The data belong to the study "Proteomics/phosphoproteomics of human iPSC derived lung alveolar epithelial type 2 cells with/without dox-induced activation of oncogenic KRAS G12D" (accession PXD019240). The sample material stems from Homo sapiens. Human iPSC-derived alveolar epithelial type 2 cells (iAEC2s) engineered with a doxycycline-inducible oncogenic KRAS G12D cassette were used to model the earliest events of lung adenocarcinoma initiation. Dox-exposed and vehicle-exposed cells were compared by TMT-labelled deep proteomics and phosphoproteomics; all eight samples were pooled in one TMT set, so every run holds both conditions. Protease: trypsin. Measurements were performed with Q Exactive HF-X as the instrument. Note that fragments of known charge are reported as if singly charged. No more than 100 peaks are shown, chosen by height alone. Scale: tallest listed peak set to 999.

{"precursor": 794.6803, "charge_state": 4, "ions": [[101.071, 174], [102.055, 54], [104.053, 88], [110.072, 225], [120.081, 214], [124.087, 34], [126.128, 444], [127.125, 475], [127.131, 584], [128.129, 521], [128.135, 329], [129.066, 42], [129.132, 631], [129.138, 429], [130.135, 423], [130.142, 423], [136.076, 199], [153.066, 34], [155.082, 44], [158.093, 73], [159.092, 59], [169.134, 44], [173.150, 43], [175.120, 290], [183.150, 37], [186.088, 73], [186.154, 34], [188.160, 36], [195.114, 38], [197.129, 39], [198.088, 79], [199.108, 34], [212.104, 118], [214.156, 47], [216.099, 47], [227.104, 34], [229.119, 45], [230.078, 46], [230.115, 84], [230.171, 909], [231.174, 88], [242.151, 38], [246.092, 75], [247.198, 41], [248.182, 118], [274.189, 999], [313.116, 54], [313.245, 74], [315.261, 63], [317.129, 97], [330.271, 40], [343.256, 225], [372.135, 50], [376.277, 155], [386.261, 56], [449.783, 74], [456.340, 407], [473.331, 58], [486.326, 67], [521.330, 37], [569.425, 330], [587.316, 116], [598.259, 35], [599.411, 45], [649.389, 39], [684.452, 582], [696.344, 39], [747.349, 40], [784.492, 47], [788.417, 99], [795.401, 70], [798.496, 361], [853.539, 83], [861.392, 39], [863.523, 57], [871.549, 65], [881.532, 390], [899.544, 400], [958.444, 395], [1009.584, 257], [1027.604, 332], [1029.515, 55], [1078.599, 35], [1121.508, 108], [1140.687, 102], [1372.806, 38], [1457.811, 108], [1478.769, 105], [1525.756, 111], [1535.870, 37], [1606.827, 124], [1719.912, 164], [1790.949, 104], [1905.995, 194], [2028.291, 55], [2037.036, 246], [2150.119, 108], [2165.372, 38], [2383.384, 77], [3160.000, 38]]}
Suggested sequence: (+229.16)-LLLDNTQIMNALQK(+229.16)YPNC(+57.02)PTDVR
Chance of being right: 0.99
Monoisotopic mass: 3174.6935 Da
Precursor mass error: -0.4 ppm
Share of listed intensity explained: 80%
Bond coverage: 20 of 22
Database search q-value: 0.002
Measured neutral mass: 3174.692 Da
Fragment assignments: 175.120 is y(1)+, 274.189 is y(2)+, 195.114 is y(3)++, 587.316 is y(5)+, 747.349 is y(6)+, 861.392 is y(7)+, 958.444 is y(8)+, 1121.508 is y(9)+, 1478.769 is y(10)+, 1606.827 is y(11)+, 1719.912 is y(12)+, 1790.949 is y(13)+, 343.256 is b(1)+, 456.340 is b(2)+, 569.425 is b(3)+, 684.452 is b(4)+, 798.496 is b(5)+, 899.544 is b(6)+, 1027.604 is b(7)+, 1140.687 is b(8)+, 158.093 is y(1)-NH3+, 881.532 is b(6)-H2O+, 1009.584 is b(7)-H2O+, 315.261 is a(1)+, 871.549 is a(6)+, 186.088 is int. NA, 198.088 is int. NT-H2O, 199.108 is int. PT, 212.104 is int. PN, 214.156 is int. QI-CO, 216.099 is int. NT, 229.119 is int. LD, 230.078 is int. DN, 230.115 is int. TQ, 242.151 is int. QI, 246.092 is int. MN, 317.129 is int. MNA, 372.135 is int. PNC(+57.02), 486.326 is int. QK(+229.16), 521.330 is int. K(+229.16)Y, 599.411 is int. LQK(+229.16), 649.389 is int. QK(+229.16)Y, 101.071 is Imm-Q, 104.053 is Imm-M, 136.076 is Imm-Y, 230.171 is tag ion, 126.128 is reporter, 127.125 is reporter, 127.131 is reporter, 128.129 is reporter, 128.135 is reporter, 129.132 is reporter, 129.138 is reporter, 130.135 is reporter, 130.142 is reporter, 231.174 is tag ion isotope